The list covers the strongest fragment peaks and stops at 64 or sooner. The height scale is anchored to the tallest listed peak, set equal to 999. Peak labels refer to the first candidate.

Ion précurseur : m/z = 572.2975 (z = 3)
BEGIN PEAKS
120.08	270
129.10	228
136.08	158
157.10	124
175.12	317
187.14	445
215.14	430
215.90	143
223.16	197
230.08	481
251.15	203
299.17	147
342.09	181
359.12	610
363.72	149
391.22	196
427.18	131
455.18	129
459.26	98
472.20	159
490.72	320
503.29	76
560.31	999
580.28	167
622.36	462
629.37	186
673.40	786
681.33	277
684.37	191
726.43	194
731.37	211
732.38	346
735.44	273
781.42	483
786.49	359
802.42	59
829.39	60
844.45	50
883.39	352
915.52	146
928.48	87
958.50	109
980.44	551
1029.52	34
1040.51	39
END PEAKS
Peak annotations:
m/z 136.08: imm Y
m/z 175.12: y1
m/z 490.72: y9^2+
m/z 580.28: y5
m/z 622.36: b6
m/z 681.33: y6
m/z 735.44: b7
m/z 883.39: y8
m/z 980.44: y9
Best hit: KDAPPLLPSDTGQGYR
Assignment confidence: strong, 90%
Molecular formula: C75H119N21O25
Explained intensity: 25%
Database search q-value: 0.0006
Protein: DNA methyltransferase 1-associated protein 1 (Dmap1, Q9JI44)
Residues whose order the peaks leave open: K1-L6, S9-D10, G12-Y15

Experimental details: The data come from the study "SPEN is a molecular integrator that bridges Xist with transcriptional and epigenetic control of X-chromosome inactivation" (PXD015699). The biological source of the sample is Mus musculus. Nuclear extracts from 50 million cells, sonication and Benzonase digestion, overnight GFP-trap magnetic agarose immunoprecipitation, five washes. Experimental condition: material: nuclear extract; extract: GFP-trap immunoprecipitate. Enzyme: trypsin. The fragmentation method was HCD, and the measurements were made on Q Exactive HF-X.